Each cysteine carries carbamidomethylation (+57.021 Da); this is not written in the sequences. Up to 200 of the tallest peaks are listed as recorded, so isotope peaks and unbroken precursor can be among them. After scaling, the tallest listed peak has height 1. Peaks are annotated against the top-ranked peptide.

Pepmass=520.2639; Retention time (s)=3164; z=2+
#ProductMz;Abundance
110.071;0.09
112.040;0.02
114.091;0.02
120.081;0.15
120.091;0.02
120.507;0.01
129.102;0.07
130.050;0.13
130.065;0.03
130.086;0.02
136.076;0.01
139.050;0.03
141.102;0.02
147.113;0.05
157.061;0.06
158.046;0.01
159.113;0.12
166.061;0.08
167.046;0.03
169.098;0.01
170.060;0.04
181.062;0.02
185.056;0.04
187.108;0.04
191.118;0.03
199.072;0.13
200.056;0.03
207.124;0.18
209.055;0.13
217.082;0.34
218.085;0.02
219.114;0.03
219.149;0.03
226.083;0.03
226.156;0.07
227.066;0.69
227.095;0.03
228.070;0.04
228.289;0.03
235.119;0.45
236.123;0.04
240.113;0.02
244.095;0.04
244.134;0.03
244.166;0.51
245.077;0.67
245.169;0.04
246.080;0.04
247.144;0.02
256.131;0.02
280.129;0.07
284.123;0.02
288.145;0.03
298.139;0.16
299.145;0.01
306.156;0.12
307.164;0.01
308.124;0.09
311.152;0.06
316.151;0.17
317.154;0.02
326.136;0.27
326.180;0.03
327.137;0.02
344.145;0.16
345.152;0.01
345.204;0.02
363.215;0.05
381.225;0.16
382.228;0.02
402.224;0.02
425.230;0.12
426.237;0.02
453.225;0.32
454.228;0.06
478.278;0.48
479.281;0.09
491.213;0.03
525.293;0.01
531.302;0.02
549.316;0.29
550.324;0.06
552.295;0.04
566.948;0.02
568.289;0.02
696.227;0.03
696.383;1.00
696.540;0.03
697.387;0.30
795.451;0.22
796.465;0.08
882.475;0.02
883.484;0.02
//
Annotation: 147.11 = y1 +K, 244.17 = y2 +P, 381.23 = y3 +H, 478.28 = y4 +P, 549.32 = y5 +A, 696.38 = y6 +F, 795.45 = y7 +V, 158.05 = b1 +[Acetyl]-D, 245.08 = b2 +S, 344.15 = b3 +V, 491.21 = b4 +F, 129.10 = y1-H2O, 130.09 = y1-NH3, 226.16 = y2-H2O, 363.22 = y3-H2O, 227.07 = b2-H2O, 326.14 = b3-H2O, 130.05 = a1, 217.08 = a2, 316.15 = a3, 141.10 = int(AP-CO), 159.11 = int(SV-CO), 169.10 = int(AP), 187.11 = int(SV), 191.12 = int(FA-CO), 207.12 = int(PH-CO), 219.11 = int(FA), 219.15 = int(VF-CO), 235.12 = int(PH), 247.14 = int(VF), 306.16 = int(APH), 453.23 = int(FAPH), 110.07 = immonium H, 120.08 = immonium F, 218.09 = a2 M+1, 228.07 = b2-H2O M+1, 236.12 = int(PH) M+1, 245.17 = y2 M+1, 246.08 = b2 M+1, 317.15 = a3 M+1, 327.14 = b3-H2O M+1, 345.15 = b3 M+1, 382.23 = y3 M+1, 454.23 = int(FAPH) M+1, 479.28 = y4 M+1, 550.32 = y5 M+1, 697.39 = y6 M+1
Putative peptide: [Acetyl]-DSVFAPHPK, probability 0.90
Formula: C48H70N12O14
Bonds covered: 8 of 8
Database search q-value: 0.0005

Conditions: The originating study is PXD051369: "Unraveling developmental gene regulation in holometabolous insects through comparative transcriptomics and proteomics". Organism: Bombyx mori. Conditions of this sample: material: whole animal; time: egg, freshly laid (white); stage: egg. The protein sample was treated with trypsin for digestion. The instrument in this experiment was Orbitrap Exploris 480; ions were fragmented by HCD.